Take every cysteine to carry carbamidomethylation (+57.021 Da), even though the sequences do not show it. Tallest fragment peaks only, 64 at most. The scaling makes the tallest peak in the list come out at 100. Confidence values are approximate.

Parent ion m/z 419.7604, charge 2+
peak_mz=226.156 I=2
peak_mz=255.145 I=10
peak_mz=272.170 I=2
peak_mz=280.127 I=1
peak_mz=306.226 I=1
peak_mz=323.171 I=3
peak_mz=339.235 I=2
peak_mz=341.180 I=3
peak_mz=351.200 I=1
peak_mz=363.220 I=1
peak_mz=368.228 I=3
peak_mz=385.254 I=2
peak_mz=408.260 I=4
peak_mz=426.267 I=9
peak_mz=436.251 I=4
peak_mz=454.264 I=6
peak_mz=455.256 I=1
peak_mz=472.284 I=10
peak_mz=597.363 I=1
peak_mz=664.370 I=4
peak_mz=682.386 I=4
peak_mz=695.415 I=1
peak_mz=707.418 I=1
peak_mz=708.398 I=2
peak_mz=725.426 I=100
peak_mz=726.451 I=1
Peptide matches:
- IKDPRPL (confidence 0.45)
Peak annotations: 725.426 is y6; 426.267 is a4; 454.264 is b4; 436.251 is b4-H2O; 341.180 is KDP internal; 368.228 is y3-NH3; 385.254 is y3; 708.398 is y6-NH3; 707.418 is b6; 363.220 is y6^2+

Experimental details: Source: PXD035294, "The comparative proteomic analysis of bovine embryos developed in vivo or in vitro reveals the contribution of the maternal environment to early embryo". The biological source of the sample is Bos taurus. Sample details: material: pool of 4 embryos; time: 8-12 cell stage. The protein sample was treated with trypsin for digestion. These spectra were measured on timsTOF.